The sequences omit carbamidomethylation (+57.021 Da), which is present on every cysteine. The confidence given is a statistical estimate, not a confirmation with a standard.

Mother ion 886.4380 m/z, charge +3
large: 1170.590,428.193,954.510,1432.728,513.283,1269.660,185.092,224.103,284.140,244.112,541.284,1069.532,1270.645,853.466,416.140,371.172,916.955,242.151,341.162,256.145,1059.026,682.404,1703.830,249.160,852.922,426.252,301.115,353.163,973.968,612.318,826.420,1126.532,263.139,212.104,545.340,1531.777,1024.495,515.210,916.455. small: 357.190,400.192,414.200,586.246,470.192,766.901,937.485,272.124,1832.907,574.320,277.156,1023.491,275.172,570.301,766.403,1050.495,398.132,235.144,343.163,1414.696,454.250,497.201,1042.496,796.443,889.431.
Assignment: SPWGIAVDGAGDVYVTDTGNHRIEK (99%)
Error: +1.5 ppm
Explained intensity: 73%
Backbone bonds with an ion: 18 of 24
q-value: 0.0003
Stretches of unproven order: S1-P2, G9-A10, G11-D12, R22-K25
Fragment annotation: 545.340 [y4], 682.404 [y5 +H], 796.443 [y6 +N], 853.466 [y7 +G], 954.510 [y8 +T], 1069.532 [y9 +D], 1170.590 [y10 +T], 1269.660 [y11 +V], 1432.728 [y12 +Y], 1531.777 [y13 +V], 766.403 [y13 2+], 1703.830 [y15 +GD], 916.455 [y17 2+ +GA], 973.968 [y18 2+ +D], 1023.491 [y19 2+ +V], 1059.026 [y20 2+ +A], 185.092 [b2 +SP], 371.172 [b3 +W], 428.193 [b4 +G], 541.284 [b5 +I], 612.318 [b6 +A], 826.420 [b8 +VD], 1126.532 [b12], 937.485 [y8-NH3], 1414.696 [y12-H2O], 1050.495 [y20-NH3 2+], 353.163 [b3-H2O], 513.283 [a5], 235.144 [int. VY-CO], 242.151 [int. GIA], 256.145 [int. PW-CO], 263.139 [int. VY], 272.124 [int. VDG], 284.140 [int. PW], 301.115 [int. DGAG], 341.162 [int. PWG], 343.163 [int. AVDG], 357.190 [int. WGI], 454.250 [int. PWGI], 766.901 [y13 2+ isotope], 916.955 [y17 2+ isotope]

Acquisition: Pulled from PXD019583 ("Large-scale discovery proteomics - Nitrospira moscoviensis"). Derived from Nitrospira moscoviensis. Experimental condition: strain: M-1; genome: NZ_CP011801.1; material: cells; medium: NOB mineral salts medium with nitrite; setting: membrane bioreactor, steady state; extract: membrane protein fraction (DDM solubilised). For digestion, trypsin was used. MS instrument: Q Exactive.